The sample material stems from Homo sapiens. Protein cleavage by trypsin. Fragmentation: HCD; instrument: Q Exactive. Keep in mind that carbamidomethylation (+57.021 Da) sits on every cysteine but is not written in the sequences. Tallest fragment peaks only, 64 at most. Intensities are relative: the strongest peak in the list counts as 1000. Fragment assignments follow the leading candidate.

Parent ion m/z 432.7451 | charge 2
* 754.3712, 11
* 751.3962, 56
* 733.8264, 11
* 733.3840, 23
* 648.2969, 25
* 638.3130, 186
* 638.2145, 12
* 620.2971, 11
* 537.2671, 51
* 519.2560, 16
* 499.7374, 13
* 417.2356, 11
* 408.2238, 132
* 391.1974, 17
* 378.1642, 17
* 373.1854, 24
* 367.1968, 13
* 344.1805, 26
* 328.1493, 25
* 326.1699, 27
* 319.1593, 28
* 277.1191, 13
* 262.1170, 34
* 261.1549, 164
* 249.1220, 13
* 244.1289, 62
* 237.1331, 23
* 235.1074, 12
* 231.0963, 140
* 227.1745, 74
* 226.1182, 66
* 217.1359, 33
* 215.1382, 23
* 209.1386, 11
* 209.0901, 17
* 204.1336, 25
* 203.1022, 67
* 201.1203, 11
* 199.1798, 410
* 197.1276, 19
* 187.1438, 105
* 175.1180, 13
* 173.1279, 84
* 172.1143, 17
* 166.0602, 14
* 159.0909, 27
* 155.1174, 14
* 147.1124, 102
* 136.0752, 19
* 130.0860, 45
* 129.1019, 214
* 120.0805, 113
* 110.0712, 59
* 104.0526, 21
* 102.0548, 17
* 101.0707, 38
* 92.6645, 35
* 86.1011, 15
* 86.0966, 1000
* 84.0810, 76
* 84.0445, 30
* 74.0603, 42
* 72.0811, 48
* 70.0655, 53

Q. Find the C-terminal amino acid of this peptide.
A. Residue: lysine (K).

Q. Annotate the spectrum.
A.
mz,ion
147.1124,y1 +K
261.1549,y2 +N
408.2238,y3 +F
537.2671,y4 +E
638.3130,y5 +T
751.3962,y6 +L
227.1745,b2 +LL
129.1019,y1-H2O
130.0860,y1-NH3
244.1289,y2-NH3
391.1974,y3-NH3
519.2560,y4-H2O
620.2971,y5-H2O
733.3840,y6-H2O
367.1968,y6-H2O^2
199.1798,a2
187.1438,int. LT-CO
197.1276,int. LT-H2O
203.1022,int. TE-CO
215.1382,int. LT
231.0963,int. TE
249.1220,int. EF-CO
262.1170,int. FN
277.1191,int. EF
326.1699,int. LTE-H2O
344.1805,int. LTE
378.1642,int. TEF
74.0603,imm T
84.0445,imm E-H2O
84.0810,imm K-NH3
86.0966,imm L/I
102.0548,imm E
120.0805,imm F

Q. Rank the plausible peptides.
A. LLTEFNK (confident)

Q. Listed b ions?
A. b2.

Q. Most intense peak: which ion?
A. m/z 86.0966 is assigned as imm L/I, that is, the immonium ion of leucine or isoleucine.